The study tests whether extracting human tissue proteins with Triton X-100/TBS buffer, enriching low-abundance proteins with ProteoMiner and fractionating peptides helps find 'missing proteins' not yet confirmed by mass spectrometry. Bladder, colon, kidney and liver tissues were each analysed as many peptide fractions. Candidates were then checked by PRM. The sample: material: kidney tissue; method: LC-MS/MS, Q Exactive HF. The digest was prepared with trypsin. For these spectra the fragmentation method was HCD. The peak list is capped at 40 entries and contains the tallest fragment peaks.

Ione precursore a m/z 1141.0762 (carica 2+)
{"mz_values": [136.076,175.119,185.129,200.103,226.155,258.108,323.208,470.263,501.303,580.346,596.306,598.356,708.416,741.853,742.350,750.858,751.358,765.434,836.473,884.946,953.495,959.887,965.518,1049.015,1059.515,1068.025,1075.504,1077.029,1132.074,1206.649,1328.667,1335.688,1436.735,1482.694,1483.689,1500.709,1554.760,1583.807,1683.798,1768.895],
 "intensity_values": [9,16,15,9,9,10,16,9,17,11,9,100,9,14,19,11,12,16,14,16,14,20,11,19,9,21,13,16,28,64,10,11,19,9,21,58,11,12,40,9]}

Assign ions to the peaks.
501.303: y4, 598.356: y5, 953.495: y8, 1206.649: y10, 1335.688: y11, 1436.735: y12, 1583.807: y13, 1768.895: y15, 884.946: y15++, 1049.015: y18++, 185.129: b2, 1075.504: b10, 1328.667: b12, 1554.760: b14, 1683.798: b15, 1068.025: b19++, 580.346: y5-H2O, 1059.515: b19-NH3++, 1132.074: precursor-H2O++, 200.103: AQ internal, 226.155: PK internal, 258.108: QE internal, 323.208: PPK internal

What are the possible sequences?
LAAQEGQFTEPRPEEPPKEK (99%)

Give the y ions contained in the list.
y4, y5, y8, y10, y11, y12, y13, y15 and y18.

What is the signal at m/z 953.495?
The m/z 953.495 peak is y8, meaning the last 8 residues (PEEPPKEK), charge 1+.

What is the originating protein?
Unconventional myosin-VIIb (MYO7B, Q6PIF6), residues 1588 to 1607.

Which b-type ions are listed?
b2, b10, b12, b14, b15 and b19.